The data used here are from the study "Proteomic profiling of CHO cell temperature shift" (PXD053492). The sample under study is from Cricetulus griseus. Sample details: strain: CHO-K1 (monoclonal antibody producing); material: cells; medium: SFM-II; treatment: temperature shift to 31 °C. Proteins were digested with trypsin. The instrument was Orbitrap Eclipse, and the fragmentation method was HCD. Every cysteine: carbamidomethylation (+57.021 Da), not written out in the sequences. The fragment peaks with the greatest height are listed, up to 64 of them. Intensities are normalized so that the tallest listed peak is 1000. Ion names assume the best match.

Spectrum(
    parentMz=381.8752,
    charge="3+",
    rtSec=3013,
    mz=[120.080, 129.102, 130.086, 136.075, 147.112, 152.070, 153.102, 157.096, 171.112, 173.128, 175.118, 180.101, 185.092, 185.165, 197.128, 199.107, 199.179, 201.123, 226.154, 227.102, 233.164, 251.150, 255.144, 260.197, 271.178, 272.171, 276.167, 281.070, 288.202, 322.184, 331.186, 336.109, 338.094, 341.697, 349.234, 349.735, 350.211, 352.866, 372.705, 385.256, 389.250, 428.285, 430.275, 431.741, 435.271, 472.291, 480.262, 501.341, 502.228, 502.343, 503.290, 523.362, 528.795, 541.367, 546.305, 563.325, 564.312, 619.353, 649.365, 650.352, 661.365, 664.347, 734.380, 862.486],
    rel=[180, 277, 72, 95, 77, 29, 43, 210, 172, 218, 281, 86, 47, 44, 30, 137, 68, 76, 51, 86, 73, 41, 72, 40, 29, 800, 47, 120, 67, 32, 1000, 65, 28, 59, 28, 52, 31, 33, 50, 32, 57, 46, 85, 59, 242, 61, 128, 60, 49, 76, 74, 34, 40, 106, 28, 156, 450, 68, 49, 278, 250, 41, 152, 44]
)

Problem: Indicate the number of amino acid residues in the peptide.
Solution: Length: 10 residues.

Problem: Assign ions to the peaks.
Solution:
- 175.118: y1
- 272.171: y2
- 385.256: y3
- 472.291: y4
- 619.353: y5
- 734.380: y6
- 862.486: y7
- 431.741: y7^2
- 480.262: y8^2
- 528.795: y9^2
- 352.866: y9^3
- 185.092: b2
- 255.144: y2-17
- 157.096: a2
- 120.080: imm. F

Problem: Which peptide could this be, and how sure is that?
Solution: SPPKDFSIPR
Conf.: 99%